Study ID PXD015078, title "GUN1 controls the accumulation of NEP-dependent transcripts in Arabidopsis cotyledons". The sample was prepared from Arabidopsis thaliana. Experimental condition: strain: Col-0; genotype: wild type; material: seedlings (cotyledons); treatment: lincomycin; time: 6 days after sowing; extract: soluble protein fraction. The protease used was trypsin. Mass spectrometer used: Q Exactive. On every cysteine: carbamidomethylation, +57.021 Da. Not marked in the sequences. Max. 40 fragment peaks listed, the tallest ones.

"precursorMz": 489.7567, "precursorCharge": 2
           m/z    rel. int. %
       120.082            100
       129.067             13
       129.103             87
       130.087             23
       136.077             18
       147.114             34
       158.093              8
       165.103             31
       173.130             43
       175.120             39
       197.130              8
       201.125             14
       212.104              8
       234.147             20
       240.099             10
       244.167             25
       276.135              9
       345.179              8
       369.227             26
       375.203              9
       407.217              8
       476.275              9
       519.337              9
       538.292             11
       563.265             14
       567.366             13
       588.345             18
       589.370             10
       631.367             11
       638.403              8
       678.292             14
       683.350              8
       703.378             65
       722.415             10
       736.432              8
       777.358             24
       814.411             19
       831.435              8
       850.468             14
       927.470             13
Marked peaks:
y1 +R	175.120
y5	588.345
y6 +D	703.378
y7 +Q	831.435
b2 +FQ	276.135
y1-17	158.093
y7-17	814.411
y7-18(2+)	407.217
imm(F)	120.082
Top hit: FQDVSNIR
Confidence: 0.95
Modified residues: none
Elemental formula: C42H67N13O14
Monoisotopic mass: 977.4930 Da
Precursor mass error: +5.9 ppm
Intensity explained: 33%
Cleavages seen: 4 of 7
Neutral mass: 977.499 Da
Order not shown by the fragments: V4-I7